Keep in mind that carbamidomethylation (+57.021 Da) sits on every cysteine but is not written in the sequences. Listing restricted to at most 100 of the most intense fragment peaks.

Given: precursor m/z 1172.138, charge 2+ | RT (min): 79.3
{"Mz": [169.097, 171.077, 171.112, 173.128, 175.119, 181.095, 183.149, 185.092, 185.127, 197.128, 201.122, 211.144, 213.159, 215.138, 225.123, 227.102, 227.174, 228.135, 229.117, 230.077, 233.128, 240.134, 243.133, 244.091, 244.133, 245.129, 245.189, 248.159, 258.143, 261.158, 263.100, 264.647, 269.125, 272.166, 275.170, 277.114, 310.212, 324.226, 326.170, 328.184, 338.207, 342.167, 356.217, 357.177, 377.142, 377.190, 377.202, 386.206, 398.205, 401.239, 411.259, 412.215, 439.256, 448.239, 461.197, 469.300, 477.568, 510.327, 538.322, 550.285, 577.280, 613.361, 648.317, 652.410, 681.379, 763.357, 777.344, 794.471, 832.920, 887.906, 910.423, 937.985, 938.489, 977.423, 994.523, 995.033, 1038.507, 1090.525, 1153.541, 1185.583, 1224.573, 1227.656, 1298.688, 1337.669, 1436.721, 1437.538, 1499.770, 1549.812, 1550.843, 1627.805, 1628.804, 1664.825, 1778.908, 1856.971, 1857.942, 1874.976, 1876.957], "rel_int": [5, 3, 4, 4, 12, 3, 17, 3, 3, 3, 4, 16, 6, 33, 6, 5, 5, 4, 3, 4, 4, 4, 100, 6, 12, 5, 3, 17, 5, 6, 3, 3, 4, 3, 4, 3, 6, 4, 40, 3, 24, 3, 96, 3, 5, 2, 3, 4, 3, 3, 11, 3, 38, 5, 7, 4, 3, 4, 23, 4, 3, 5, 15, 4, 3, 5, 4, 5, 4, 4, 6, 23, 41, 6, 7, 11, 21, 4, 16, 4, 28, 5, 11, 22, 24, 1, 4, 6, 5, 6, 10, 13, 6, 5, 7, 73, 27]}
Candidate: EILLPIDIVIADKFDAEAETK, 99%
PTMs: none | Formula: C107H175N23O35 | Intensity explained: 74% | Species: Phaeodactylum tricornutum | Precursor neutral mass: 2342.261 Da | Stretches of unproven order: E1-I2, P5-I6, T20-K21
Labelled peaks:
183.149 → internal-LP-CO
185.127 → internal-IA
201.122 → internal-ID-CO
211.144 → internal-LP
213.159 → internal-IV
215.138 → a2
225.123 → b2-H2O
227.174 → internal-IL
229.117 → internal-ID
243.133 → b2
248.159 → y2
263.100 → internal-FD
324.226 → internal-LLP
326.170 → internal-PID
328.184 → internal-DIV
338.207 → b3-H2O
356.217 → b3
377.202 → y3
439.256 → internal-LPID
448.239 → y4
469.300 → b4
538.322 → internal-PIDIV
577.280 → y5
648.317 → y6
763.357 → y7
794.471 → b7
832.920 → y15++
910.423 → y8
937.985 → y17++
938.489 → y17++ 13C
994.523 → y18++
995.033 → y18++ 13C
1038.507 → y9
1153.541 → y10
1224.573 → y11
1337.669 → y12
1436.721 → y13
1549.812 → y14
1664.825 → y15
1856.971 → y17-H2O
1857.942 → y17-NH3
1874.976 → y17

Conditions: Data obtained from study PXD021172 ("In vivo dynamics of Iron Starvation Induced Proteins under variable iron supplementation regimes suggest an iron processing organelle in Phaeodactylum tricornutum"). Sampled organism(s): Phaeodactylum tricornutum. Experimental condition: material: cells. Proteolysis: trypsin. The mass spectrometer was Q Exactive Plus.